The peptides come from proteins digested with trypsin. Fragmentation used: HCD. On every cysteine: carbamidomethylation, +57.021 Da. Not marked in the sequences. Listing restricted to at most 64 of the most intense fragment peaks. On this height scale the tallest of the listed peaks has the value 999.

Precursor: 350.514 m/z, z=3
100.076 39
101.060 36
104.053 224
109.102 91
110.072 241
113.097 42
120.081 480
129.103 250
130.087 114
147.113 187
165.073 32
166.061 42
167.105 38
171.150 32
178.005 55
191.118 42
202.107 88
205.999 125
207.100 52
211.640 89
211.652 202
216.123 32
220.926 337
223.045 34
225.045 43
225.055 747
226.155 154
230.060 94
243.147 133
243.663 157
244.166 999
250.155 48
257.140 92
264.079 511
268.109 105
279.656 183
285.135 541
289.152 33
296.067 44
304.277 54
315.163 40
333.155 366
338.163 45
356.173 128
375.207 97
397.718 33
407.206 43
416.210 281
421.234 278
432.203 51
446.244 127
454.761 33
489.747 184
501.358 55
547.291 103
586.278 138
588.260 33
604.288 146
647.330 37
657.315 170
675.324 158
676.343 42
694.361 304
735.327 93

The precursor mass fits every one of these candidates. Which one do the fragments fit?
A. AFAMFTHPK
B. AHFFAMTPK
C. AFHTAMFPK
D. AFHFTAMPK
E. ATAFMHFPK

Candidate D: AFHFTAMPK. The b and y ion matches total 5 for A, 6 for B, 6 for C, 12 for D and 3 for E.

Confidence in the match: high
Labelled peaks: {"y1+ +K": 147.113, "y2+ +P": 244.166, "y3+ +M": 375.207, "y4+ +A": 446.244, "y5+ +T": 547.291, "y6+ +F": 694.361, "y7++ +H": 416.210, "y8++ +F": 489.747, "b3+ +AFH": 356.173, "b5+ +FT": 604.288, "b6+ +A": 675.324, "b6++": 338.163, "y1-H2O+": 129.103, "y1-NH3+": 130.087, "y2-H2O+": 226.155, "y6-H2O+": 676.343, "y7-H2O++": 407.206, "b5-H2O+": 586.278, "b6-H2O+": 657.315, "a2+": 191.118, "a6+": 647.330, "internal-FH-CO": 257.140, "internal-FH": 285.135, "internal-FHF": 432.203, "immonium M": 104.053, "immonium H": 110.072, "immonium F": 120.081}